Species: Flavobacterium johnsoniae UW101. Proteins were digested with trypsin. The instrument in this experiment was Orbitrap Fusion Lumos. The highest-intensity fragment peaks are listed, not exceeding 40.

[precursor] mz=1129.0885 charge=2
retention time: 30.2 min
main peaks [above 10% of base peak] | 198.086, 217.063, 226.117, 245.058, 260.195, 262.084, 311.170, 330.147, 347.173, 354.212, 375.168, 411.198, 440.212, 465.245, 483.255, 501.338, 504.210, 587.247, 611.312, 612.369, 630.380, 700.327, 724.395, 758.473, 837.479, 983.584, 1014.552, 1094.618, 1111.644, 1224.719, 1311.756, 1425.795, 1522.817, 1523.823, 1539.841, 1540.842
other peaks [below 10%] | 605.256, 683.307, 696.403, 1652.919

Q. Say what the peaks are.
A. y2 = 260.20, y4 = 501.34, y5 = 630.38, y6 = 758.47, y8 = 983.58, y9 = 1111.64, y10 = 1224.72, y11 = 1311.76, y12 = 1425.80, y13 = 1539.84, y14 = 1652.92, b2 = 262.08, b3 = 375.17, b4 = 504.21, b5 = 605.26, y5-H2O = 612.37, y9-NH3 = 1094.62, y13-NH3 = 1522.82, b2-CH4SO = 198.09, b2-NH3 = 245.06, b3-CH4SO = 311.17, b4-CH4SO = 440.21, b5-H2O = 587.25, b6-H2O = 700.33, a3 = 347.17, internal QP = 226.12, internal PQK = 354.21, internal PQKE = 483.26, internal PQKEQ = 611.31, internal PQKEQL = 724.40, y13-NH3 iso1 = 1523.82, y13 iso1 = 1540.84

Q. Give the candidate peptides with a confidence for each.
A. M[Oxidation]NIETINNSIQPQKEQLLK
Confidence: 99%

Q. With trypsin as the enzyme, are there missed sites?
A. Missed after K14; count 1.

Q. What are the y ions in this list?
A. y2, y4, y5, y6, y8, y9, y10, y11, y12, y13 and y14.

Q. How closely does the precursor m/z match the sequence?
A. The theoretical value, m/z 1129.0965, yields a relative error of -7.1 ppm.

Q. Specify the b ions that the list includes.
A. b2, b3, b4 and b5.